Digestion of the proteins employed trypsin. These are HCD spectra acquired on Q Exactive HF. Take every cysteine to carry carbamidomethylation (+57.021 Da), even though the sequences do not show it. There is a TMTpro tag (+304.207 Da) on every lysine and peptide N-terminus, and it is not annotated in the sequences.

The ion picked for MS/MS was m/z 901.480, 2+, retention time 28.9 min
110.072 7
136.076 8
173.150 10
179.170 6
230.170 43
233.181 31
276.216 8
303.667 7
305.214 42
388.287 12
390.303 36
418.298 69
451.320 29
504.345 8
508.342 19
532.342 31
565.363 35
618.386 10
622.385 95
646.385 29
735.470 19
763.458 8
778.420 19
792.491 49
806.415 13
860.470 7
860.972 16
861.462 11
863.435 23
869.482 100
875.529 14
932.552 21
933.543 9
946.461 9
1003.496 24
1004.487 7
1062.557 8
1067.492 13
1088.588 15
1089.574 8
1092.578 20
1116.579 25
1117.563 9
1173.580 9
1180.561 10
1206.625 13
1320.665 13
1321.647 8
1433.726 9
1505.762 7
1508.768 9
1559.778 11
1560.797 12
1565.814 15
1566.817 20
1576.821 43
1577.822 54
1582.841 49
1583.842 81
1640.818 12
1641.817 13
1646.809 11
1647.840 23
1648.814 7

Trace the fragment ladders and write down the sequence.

With m/z 901.480 and charge 2+, the precursor has a neutral mass of 1800.945 Da.

With water plus a proton (19.018) as the starting point, the y ladder from the C-terminus reads:
y1 451.320: +432.302 = K(+304.21)
y2 508.342: +57.022 = G
y3 565.363: +57.021 = G
y4 622.385: +57.022 = G
y5 735.470: +113.085 = L/I
y6 792.491: +57.021 = G
Intact peptide (MH+) less the final y ion: 1009.46 = a gap (residues unknown)

Series: b; read from: N-terminus; start: a proton (1.007):
b1 418.298: +417.291 = L/I with the terminal +304.21
b2 532.342: +114.044 = N
b3 646.385: +114.043 = N
b4 806.415: +160.030 = C(+57.02)
b5 863.435: +57.020 = G
b7 1067.492: +204.057 = possibly G + M(+15.99) (order not shown)

b 863.435 plus y 792.491 differs from the neutral mass plus two protons by 147.03 = M(+15.99)

The matched sequence, LNNCGM(ox)GIGGGK, has a theoretical mass of 1800.947 Da. The mass differences alone cannot distinguish L from I.

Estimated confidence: 99%
Marked peaks: 451.320 = y1, 508.342 = y2, 565.363 = y3, 622.385 = y4, 735.470 = y5, 792.491 = y6, 418.298 = b1, 532.342 = b2, 646.385 = b3, 806.415 = b4, 863.435 = b5, 1067.492 = b7, 875.529 = y7-CH4SO, 932.552 = y8-CH4SO, 1092.578 = y9-CH4SO, 1206.625 = y10-CH4SO, 1320.665 = y11-CH4SO, 1003.496 = b7-CH4SO, 1116.579 = b8-CH4SO, 390.303 = a1, 504.345 = a2, 618.386 = a3, 778.420 = a4, 869.482 = p-CH4SO++, 305.214 = intact tag